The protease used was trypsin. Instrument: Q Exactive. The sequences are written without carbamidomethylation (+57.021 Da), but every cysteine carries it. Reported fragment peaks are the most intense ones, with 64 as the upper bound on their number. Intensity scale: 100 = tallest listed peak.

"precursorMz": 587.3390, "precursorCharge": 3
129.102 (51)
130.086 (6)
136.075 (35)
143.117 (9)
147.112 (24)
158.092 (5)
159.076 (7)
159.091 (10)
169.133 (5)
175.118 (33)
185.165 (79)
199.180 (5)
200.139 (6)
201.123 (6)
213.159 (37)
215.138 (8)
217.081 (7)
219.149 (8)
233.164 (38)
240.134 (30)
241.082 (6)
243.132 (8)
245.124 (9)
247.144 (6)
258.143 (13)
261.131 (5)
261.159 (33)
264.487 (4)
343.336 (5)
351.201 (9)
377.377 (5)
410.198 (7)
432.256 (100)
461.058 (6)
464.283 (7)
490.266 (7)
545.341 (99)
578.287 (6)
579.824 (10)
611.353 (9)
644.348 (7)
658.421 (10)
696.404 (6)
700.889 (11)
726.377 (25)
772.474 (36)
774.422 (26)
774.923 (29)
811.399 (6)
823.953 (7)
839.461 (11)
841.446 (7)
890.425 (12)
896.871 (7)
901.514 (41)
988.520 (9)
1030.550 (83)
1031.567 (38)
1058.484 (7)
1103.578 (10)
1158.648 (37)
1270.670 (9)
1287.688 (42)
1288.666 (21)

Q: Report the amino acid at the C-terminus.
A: It is arginine (R).

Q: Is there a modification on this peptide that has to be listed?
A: Negative.

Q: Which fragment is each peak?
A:
m/z 175.118: y1 +R
m/z 432.256: y4 +GLS
m/z 545.341: y5 +L
m/z 658.421: y6 +I
m/z 772.474: y7 +N
m/z 901.514: y8 +E
m/z 1030.550: y9 +E
m/z 1158.648: y10 +K
m/z 579.824: y10(2+)
m/z 1287.688: y11 +E
m/z 644.348: y11(2+)
m/z 700.889: y12(2+) +L
m/z 774.422: y13(2+) +F
m/z 823.953: y14(2+) +V
m/z 213.159: b2 +IV
m/z 988.520: b8
m/z 158.092: y1-17
m/z 245.124: y2-17
m/z 1270.670: y11-17
m/z 185.165: a2
m/z 201.123: int. LS
m/z 215.138: int. LE-28
m/z 219.149: int. VF-28
m/z 233.164: int. FL-28
m/z 240.134: int. EK-18
m/z 243.132: int. LE
m/z 247.144: int. VF
m/z 258.143: int. EK
m/z 261.159: int. FL
m/z 774.923: y13(2+) 13C

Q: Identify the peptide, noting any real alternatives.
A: IVFLEKEENILGLSR [99%]

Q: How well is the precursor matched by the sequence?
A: The calculated m/z equals 587.3366; accordingly, the error equals +4.1 ppm.

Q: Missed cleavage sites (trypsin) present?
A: 1 missed: after K6.